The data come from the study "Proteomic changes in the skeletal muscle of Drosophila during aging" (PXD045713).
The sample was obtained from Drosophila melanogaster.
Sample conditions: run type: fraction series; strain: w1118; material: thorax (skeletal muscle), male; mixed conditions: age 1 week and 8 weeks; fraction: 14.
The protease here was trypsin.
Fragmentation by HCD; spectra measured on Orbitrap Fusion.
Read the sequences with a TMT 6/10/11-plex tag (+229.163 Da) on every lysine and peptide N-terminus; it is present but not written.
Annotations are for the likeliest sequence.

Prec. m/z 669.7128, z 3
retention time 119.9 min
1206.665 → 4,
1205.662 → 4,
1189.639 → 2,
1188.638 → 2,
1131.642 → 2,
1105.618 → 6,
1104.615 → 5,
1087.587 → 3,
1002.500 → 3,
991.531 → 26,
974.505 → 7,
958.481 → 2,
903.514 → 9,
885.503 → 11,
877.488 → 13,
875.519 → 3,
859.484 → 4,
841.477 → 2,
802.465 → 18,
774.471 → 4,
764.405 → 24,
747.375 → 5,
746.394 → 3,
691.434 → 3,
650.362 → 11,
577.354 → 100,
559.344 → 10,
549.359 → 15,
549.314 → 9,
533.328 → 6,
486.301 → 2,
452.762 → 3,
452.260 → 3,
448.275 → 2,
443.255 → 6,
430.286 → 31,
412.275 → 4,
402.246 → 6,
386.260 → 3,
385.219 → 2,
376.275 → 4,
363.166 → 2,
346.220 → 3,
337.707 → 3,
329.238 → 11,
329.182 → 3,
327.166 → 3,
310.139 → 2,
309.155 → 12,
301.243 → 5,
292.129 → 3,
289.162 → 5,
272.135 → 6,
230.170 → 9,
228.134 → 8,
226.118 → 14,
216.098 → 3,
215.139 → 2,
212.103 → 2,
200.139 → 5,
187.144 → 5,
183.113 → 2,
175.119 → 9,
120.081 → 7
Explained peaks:
- 175.119: y1 +R
- 289.162: y2 +N
- 402.246: y3 +I
- 549.314: y4 +F
- 650.362: y5 +T
- 764.405: y6 +N
- 877.488: y7 +L
- 991.531: y8 +N
- 1104.615: y9 +L
- 1205.662: y10 +T
- 329.238: b1 +V
- 430.286: b2 +T
- 577.354: b3 +F
- 802.465: b5 +PQ
- 903.514: b6 +T
- 272.135: y2-NH3
- 385.219: y3-NH3
- 746.394: y6-H2O
- 747.375: y6-NH3
- 859.484: y7-H2O
- 974.505: y8-NH3
- 1087.587: y9-NH3
- 1188.638: y10-NH3
- 412.275: b2-H2O
- 559.344: b3-H2O
- 885.503: b6-H2O
- 301.243: a1
- 549.359: a3
- 774.471: a5
- 875.519: a6
- 187.144: int. TL-CO
- 200.139: int. LN-CO
- 215.139: int. TL
- 216.098: int. NT
- 226.118: int. PQ
- 228.134: int. LN
- 309.155: int. PQT-H2O
- 327.166: int. PQT
- 329.182: int. TLN
- 363.166: int. NTF
- 120.081: imm. F
- 230.170: whole tag
- 1105.618: y9 isotope
- 1189.639: y10-NH3 isotope
- 1206.665: y10 isotope
Sequences that fit: {"VTFPQTLNLNTFINR": 0.99}
Mods: only the fixed ones
Molecular formula: C89[13C]4H148N23[15N]O25
Calculated monoisotopic mass: 2006.1152 Da
Error: +0.7 ppm
From protein: Ubiquitin carboxyl-terminal hydrolase 47 (Usp47, Q24574)
Residues: 615-629
Stretches of unproven order: P4-Q5